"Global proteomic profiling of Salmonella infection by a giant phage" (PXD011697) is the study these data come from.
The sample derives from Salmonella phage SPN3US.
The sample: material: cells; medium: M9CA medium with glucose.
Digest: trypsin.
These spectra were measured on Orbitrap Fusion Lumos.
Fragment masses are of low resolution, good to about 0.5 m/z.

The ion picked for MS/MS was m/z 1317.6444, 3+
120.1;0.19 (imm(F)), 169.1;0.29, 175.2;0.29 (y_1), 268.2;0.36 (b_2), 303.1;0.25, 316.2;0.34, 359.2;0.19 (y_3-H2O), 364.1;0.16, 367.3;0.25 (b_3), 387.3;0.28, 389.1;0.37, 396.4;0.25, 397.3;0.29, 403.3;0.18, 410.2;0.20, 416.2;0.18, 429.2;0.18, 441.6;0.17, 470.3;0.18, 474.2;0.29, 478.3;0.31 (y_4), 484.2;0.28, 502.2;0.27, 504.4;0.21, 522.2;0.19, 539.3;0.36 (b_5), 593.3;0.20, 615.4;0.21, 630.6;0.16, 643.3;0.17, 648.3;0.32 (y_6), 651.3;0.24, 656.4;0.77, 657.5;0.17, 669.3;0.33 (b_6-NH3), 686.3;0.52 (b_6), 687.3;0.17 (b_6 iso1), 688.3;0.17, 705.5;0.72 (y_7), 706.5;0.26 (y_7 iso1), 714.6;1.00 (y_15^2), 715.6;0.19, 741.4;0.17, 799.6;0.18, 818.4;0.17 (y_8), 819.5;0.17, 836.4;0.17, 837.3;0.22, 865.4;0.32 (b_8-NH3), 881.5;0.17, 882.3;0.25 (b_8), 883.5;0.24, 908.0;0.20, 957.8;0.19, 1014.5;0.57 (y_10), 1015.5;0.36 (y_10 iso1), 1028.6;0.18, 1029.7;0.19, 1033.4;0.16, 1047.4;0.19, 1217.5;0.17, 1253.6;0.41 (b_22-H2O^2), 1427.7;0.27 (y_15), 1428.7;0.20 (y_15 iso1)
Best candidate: [+26.0157]-QIVGDM[+15.9949]PVYLTFDIDC[+57.0215]LDPAFAPGTGTPVIGGLTSDR - 40%
Observed mass: 3949.911 Da